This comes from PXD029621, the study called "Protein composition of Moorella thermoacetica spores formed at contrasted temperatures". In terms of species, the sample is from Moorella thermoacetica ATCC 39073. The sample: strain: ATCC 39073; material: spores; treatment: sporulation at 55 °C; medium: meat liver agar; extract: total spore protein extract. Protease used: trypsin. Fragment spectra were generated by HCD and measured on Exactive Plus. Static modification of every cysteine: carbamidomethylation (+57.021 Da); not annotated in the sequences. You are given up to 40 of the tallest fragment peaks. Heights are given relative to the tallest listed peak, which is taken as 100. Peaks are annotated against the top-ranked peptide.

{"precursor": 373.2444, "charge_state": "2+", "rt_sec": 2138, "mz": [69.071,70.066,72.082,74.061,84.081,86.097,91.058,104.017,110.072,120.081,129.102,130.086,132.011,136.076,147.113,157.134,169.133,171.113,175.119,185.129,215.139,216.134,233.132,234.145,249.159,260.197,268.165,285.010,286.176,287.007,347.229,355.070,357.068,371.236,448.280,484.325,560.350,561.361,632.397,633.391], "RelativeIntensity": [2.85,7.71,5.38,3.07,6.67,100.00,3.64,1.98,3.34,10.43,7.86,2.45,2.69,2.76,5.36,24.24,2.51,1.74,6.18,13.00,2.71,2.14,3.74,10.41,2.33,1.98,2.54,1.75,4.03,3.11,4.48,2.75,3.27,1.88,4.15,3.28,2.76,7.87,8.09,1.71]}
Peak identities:
74.061 → immonium T
84.081 → immonium K-NH3
86.097 → immonium L/I
129.102 → y1-H2O
130.086 → y1-NH3
147.113 → y1
157.134 → a2
185.129 → b2
215.139 → int LT
216.134 → y2-H2O
234.145 → y2
268.165 → int ALT-H2O
286.176 → int ALT
347.229 → y3
448.280 → y4
561.361 → y5
632.397 → y6
Candidates:
  IALTISK (prob. 99%)
Monoisotopic mass: 744.4745 Da | Error: -0.4 ppm | Share of listed intensity explained: 72% | Bond coverage: 6 of 6 | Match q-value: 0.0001